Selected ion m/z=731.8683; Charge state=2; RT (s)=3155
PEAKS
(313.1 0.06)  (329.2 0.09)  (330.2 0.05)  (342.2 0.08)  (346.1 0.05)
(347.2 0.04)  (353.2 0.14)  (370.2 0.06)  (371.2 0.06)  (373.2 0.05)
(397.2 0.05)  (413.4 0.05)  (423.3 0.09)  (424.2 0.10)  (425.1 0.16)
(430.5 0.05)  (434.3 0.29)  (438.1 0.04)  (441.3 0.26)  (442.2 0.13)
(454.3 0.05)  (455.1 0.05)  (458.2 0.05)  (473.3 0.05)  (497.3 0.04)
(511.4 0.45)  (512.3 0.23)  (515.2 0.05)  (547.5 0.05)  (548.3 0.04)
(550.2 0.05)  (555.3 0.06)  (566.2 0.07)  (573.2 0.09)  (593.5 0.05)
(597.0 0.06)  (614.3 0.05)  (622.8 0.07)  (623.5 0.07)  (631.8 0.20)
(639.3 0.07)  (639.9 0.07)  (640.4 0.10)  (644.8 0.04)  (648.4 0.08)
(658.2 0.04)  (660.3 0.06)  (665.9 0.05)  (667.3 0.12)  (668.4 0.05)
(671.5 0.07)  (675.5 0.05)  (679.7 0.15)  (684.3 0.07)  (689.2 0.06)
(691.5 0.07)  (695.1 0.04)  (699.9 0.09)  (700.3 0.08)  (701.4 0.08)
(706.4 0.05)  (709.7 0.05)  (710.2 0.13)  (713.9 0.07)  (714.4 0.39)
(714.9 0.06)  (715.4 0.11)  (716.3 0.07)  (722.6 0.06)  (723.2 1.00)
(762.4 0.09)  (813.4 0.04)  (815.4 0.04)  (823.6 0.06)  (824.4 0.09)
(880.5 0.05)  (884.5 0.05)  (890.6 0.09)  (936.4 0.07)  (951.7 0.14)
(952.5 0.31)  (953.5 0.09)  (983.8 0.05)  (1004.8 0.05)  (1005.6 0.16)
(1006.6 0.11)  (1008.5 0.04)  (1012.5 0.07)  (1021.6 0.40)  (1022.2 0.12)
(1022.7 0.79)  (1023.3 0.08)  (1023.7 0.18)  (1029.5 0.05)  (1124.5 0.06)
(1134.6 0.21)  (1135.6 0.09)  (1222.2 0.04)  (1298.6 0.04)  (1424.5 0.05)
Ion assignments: y4 = 434.3; y5 = 547.5; y6 = 648.4; y7 = 762.4; y8 = 890.6; y9 = 1005.6; y10 = 1134.6; y11++ = 631.8; b3 = 329.2; b4 = 458.2; b5 = 573.2; b7 = 815.4; b9 = 1029.5; b4-NH3 = 441.3; b5-H2O = 555.3; b6-NH3 = 684.3; b9-NH3 = 1012.5; precursor-H2O++ = 723.2; y9 iso1 = 1006.6; y10 iso1 = 1135.6
Assignment: LSQEDQNTISSLK (almost certain, 99%)
Formula: C60H103N17O25
Calculated monoisotopic mass: 1461.7311 Da
Share of listed intensity explained: 29%
Backbone bonds with an ion: 8 of 12
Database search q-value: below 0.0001
Measured neutral mass: 1461.722 Da
Residues the ladder does not order: L1-S2, S10-K13

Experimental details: organism=Prymnesium parvum. Sample conditions: strain: 12B1; material: lyophilized cell pellet; extract: tryptic peptides (urea/SDS lysate). Protein cleavage by trypsin. Data were collected with CID fragmentation on Orbitrap Fusion. Fragment tolerance: 0.5 m/z.